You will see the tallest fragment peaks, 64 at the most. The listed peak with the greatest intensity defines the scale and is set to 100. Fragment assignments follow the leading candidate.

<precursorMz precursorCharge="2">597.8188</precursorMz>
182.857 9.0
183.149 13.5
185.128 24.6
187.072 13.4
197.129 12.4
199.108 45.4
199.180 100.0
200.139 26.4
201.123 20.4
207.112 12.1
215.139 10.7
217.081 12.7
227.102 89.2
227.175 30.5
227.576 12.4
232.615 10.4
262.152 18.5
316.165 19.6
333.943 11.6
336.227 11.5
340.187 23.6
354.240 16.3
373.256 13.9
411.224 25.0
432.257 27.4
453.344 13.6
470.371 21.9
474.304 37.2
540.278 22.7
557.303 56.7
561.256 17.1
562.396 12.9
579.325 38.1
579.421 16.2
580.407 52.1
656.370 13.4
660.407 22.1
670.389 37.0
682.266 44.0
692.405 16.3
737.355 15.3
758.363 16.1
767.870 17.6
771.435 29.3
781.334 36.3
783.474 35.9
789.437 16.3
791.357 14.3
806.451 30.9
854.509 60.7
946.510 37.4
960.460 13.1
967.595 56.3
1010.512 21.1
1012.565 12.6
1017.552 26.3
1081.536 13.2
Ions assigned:
- 262.152: y2 +SR
- 432.257: y4 +GL
- 579.325: y5 +F
- 692.405: y6 +L
- 806.451: y7 +N
- 1010.512: y9 +GM(+15.99)
- 1081.536: y10 +A
- 185.128: b2 +IA
- 946.510: y9-CH4SO
- 1017.552: y10-CH4SO
Candidates, best first:
* IAGM(+15.99)NLFGLSR | very likely
Mods: oxidation on M4 | Calculated mass: 1193.6227 Da | Mass error: +0.3 ppm | Share of listed intensity explained: 17% | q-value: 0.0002 | Protein's organism: Chlorobaculum tepidum | Observed mass: 1193.623 Da

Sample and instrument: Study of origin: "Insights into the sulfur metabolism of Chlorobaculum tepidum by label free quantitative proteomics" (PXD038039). The sample analysed here came from Chlorobaculum tepidum TLS. Conditions of this sample: material: extracellular sulfur globules; time: 20 hours post incubation. Digestion of the proteins employed trypsin. Method used for fragmentation: HCD.